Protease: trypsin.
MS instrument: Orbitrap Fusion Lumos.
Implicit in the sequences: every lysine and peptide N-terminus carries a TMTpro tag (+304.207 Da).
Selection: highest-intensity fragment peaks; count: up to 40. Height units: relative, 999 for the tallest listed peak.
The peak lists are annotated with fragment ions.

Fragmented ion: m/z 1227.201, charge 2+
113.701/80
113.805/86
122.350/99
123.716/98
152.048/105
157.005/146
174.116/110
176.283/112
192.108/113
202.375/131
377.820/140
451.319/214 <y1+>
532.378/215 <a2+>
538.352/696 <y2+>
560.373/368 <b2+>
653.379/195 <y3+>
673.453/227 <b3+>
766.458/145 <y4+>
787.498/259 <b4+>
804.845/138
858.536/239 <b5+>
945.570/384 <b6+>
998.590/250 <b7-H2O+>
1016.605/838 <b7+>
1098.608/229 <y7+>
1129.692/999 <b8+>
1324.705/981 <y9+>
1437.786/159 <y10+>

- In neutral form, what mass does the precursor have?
  2452.387 Da. Working: subtract the proton mass 1.00728 from the m/z, then multiply by 2.

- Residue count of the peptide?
  Its length is 17 residues.

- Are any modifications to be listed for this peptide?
  No modifications to list.

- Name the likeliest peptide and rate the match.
  RVLNASAIPEGQFIDSK (prob. 0.99)

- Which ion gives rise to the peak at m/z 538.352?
  Identity of m/z 538.352: y2+ - the last 2 residues (SK), charge 1+.

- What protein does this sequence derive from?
  Myosin-3 (Myh3, P13541), residues 724 to 740.

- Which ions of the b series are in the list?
  b2, b3, b4, b5, b6, b7 and b8.